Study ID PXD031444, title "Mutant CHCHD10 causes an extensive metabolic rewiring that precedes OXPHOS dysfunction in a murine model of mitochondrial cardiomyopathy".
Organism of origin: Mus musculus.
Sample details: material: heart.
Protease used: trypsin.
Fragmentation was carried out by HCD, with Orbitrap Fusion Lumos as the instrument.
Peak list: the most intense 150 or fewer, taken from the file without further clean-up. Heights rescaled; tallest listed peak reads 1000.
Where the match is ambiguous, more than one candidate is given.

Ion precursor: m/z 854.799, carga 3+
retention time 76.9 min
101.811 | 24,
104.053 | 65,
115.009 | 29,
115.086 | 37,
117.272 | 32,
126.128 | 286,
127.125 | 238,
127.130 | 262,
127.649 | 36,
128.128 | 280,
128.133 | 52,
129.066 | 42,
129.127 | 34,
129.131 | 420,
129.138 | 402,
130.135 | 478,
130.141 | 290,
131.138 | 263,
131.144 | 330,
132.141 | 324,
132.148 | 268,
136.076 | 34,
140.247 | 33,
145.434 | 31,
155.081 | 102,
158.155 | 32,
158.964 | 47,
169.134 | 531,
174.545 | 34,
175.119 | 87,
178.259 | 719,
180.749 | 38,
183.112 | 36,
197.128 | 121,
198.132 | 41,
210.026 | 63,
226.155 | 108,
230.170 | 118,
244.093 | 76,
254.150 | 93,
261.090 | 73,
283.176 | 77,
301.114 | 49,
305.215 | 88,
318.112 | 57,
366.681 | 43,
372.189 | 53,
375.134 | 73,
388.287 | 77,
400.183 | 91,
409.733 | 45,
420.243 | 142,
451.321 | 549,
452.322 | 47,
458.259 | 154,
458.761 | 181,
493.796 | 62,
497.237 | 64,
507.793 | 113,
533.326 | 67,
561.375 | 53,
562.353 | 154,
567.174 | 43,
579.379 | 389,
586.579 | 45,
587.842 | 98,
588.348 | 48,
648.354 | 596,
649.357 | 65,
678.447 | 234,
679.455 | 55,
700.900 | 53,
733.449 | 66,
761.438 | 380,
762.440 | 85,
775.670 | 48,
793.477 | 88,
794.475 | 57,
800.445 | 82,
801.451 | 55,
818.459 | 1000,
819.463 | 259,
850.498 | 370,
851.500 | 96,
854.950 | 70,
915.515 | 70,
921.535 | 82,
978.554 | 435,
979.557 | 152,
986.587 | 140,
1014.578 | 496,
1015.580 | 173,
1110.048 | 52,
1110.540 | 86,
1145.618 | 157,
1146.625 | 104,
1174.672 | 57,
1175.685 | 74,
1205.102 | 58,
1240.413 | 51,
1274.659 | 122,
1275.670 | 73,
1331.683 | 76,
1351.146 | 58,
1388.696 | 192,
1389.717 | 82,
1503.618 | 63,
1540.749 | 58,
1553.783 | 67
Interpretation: (+304.21)-DIDLGPVMEGGPVGAGDVQK(+304.21) - 0.99
Modifications: a TMTpro tag on the N-terminus and a TMTpro tag on K20
Molecular formula: C99[13C]14H186N24[15N]4O36S
Calculated mass: 2561.3656 Da
Source protein: Transport and Golgi organization protein 1 homolog (Mia3, Q8BI84)
Taxon: Mus musculus
Observed mass: 2561.375 Da
Annotation: b5 (818.459), b3 (648.354), y1 (451.321), PV-CO internal (169.134), b7 (1014.578), reporter ion (130.135), y7 (978.554), reporter ion (129.131), reporter ion (129.138), y2 (579.379), b4 (761.438), y5 (850.498), reporter ion (131.144), reporter ion (132.141), reporter ion (130.141), reporter ion (126.128), reporter ion (128.128), reporter ion (132.148), reporter ion (131.138), reporter ion (127.130), b5 13C (819.463), reporter ion (127.125), y3 (678.447), b11 (1388.696), b7 13C (1015.580), b8 (1145.618), y2-NH3 (562.353), y7 13C (979.557), b1 (420.243), a7 (986.587), b9 (1274.659), PV internal (197.128), b8 13C (1146.625), GP internal (155.081), y9^2 (587.842), y5 13C (851.500), GPV internal (254.150), GDVQ internal (400.183), y4 (793.477), cleaved tag (305.215), b4 13C (762.440), y6 (921.535), b5-H2O (800.445), EGG internal (244.093), b10 (1331.683), y9 13C (1175.685), b9 13C (1275.670), MEGG internal (375.134), ME internal (261.090), b6 (915.515), b2 (533.326), imm(M) (104.053), b3 13C (649.357), PVGAGD internal (497.237), y4 13C (794.475), MEG internal (318.112), y9 (1174.672), b5-H2O 13C (801.451), y3 13C (679.455), reporter ion (128.133), GAGD internal (301.114), y9^2 13C (588.348), y1 13C (452.322), GA internal (129.066), PV internal 13C (198.132), reporter ion (129.127)